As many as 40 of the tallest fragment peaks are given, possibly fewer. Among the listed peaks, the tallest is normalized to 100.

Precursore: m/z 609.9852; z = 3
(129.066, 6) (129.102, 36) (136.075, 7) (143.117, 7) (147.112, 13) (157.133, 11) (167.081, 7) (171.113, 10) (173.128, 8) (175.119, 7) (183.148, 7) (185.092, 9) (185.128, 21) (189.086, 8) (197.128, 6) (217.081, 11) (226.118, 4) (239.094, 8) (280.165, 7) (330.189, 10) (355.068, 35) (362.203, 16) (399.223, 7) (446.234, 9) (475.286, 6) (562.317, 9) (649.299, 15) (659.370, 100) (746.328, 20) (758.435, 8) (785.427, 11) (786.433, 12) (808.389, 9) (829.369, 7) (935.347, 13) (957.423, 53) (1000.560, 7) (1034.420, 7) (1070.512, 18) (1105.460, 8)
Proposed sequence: GASGTKEDPNLVPSITNK - 99%
Chemical formula: C77H130N22O29
Precursor mass error: -2.0 ppm
Explained intensity: 57%
Backbone bonds with an ion: 9 of 17
Observed mass: 1826.934 Da
Annotation:
- 129.066: b2
- 129.102: y1-H2O
- 147.112: y1
- 167.081: PS-H2O internal
- 185.092: PS internal
- 197.128: VP internal
- 330.189: y6 2+
- 362.203: y3
- 399.223: PSIT internal
- 475.286: y4
- 562.317: y5
- 659.370: y6
- 746.328: b8
- 758.435: y7
- 957.423: b10
- 1070.512: b11

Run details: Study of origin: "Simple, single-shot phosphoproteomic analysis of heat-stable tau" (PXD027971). Species in the dataset: Macaca mulatta and Rattus norvegicus. Sample conditions: material: dorsolateral prefrontal cortex; time: 15.5 years of age; age group: young; extract: heat-stable fraction, total lysate (unenriched). For digestion, trypsin was used. Acquired on Q Exactive.